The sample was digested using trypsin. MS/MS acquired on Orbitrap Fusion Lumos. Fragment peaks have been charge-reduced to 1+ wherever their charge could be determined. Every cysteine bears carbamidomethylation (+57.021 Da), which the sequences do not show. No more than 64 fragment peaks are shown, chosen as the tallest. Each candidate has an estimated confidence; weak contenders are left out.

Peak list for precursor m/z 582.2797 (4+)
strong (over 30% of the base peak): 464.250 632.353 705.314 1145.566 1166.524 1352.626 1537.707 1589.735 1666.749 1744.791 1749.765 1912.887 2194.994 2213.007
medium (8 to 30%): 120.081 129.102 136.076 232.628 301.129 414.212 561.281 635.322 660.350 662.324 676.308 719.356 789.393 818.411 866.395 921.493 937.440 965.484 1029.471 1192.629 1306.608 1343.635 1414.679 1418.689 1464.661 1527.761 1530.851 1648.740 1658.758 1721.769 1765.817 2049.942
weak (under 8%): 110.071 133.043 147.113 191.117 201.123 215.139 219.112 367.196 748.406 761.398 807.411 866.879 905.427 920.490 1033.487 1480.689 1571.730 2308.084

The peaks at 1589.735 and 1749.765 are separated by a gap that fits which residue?
The separation is 160.030, consistent with cysteine (C) with carbamidomethylation at residue mass 160.031.

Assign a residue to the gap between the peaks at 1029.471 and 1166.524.
Observed 137.053, residue mass 137.059, matched to histidine (H).

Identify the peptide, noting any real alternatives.
IYHFVEGQSVHYECIPGYK (high, 99%)

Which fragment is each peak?
y4 = 464.250; y18 = 2213.007; y13 = 1537.707; b14 = 1749.765; y11 = 1352.626; y14 = 1666.749; a5 = 632.353; b13 = 1589.735; y16 = 1912.887; y9 = 1166.524; y18-H2O = 2194.994; b4 = 561.281; b6 = 789.393; b5 = 660.350; y17 = 2049.942; y14-H2O = 1648.740; immonium Y = 136.076; b3 = 414.212; y8 = 1029.471; internal-YH = 301.129; a14 = 1721.769; y4^2 = 232.628; immonium F = 120.081; y15 = 1765.817; y1-H2O = 129.102; y12 = 1480.689; y1 = 147.113; b13-H2O = 1571.730; a6 = 761.398; b14-NH3^2 = 866.879; immonium H = 110.071; y3 = 367.196; immonium C(cam) = 133.043